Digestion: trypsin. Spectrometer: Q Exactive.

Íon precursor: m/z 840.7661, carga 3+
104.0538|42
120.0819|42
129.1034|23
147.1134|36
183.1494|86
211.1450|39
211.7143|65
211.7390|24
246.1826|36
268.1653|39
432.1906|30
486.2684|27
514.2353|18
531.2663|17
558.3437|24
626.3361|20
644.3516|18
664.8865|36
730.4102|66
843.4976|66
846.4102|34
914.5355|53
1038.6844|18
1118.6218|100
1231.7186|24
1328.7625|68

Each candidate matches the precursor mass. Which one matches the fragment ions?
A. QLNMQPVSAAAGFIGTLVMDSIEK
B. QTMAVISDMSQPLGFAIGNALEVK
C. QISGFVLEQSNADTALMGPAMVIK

B: QTMAVISDMSQPLGFAIGNALEVK.

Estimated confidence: almost certain, 99%
Peak annotations: y1 (147.1134), y2 (246.1826), y7 (730.4102), y8 (843.4976), y9 (914.5355), y11 (1118.6218), y12 (1231.7186), y13 (1328.7625), y13^2+ (664.8865), b4 (432.1906), b5 (531.2663), b6 (644.3516), b8 (846.4102), y1-H2O (129.1034), b5-NH3 (514.2353), b6-H2O (626.3361), internal PL-CO (183.1494), internal PL (211.1450), internal PLG (268.1653), imm(M) (104.0538), imm(F) (120.0819)